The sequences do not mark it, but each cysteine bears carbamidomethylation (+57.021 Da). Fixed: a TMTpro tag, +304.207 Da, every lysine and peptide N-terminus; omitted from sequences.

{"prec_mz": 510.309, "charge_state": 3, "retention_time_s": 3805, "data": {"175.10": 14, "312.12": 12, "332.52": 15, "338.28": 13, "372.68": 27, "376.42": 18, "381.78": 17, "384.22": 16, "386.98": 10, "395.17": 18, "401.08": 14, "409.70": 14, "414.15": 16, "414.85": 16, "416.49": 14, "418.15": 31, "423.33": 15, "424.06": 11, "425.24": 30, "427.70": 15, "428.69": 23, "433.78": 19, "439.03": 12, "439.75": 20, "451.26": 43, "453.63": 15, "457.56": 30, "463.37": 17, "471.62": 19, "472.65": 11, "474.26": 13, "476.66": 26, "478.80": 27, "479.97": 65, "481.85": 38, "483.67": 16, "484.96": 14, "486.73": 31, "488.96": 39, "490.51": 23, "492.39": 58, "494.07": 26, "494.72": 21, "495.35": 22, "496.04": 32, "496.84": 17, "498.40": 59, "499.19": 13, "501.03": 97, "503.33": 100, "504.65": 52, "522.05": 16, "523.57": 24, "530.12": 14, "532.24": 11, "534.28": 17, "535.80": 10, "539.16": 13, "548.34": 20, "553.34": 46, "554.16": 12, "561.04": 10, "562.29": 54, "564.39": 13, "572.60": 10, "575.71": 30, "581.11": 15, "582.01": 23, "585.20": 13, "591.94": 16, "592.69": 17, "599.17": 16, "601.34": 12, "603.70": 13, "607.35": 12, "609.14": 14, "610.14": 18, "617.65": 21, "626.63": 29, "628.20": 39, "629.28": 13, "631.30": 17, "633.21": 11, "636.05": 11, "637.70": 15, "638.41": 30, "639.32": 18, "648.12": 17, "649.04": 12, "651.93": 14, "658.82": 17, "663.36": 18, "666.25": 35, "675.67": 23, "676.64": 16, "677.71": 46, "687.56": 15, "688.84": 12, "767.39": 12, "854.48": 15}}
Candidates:
#1 TGVISTLQIHR, probability 0.90
Chemical formula: C61[13C]7H118N18[15N]2O19 | Calculated mass: 1527.9058 Da | Matched intensity: 23% | Backbone bonds with an ion: 8 of 10 | From protein: Argininosuccinate lyase (Asl, Q91YI0) | Precursor neutral mass: 1527.905 Da | Cleavage: one end was not made by the enzyme | Residues whose order the peaks leave open: T1-G2, V3-I4
Ions assigned: {"479.97": "b7-H2O++", "562.29": "b3 or y10++", "504.65": "prec-H2O+++", "677.71": "b10++", "553.34": "y4", "488.96": "b7++", "666.25": "y5", "425.24": "y3", "381.78": "b5++", "463.37": "b2", "534.28": "a3 or y9++", "384.22": "y6++", "427.70": "y7++", "854.48": "y7", "175.10": "y1", "312.12": "y2", "554.16": "y4 iso1", "767.39": "y6"}

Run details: Biological source: Mus musculus. Sample details: material: liver; mixed channels: liver from 8 mouse strains (129S1/SvImJ, A/J, C57BL/6J, CAST/EiJ, NOD/ShiLtJ, NZO/HlLtJ, PWK/PhJ, WSB/EiJ). The protease used was trypsin. Acquired on Orbitrap Eclipse with CID. The fragment scans are low resolution (about ±0.5 m/z).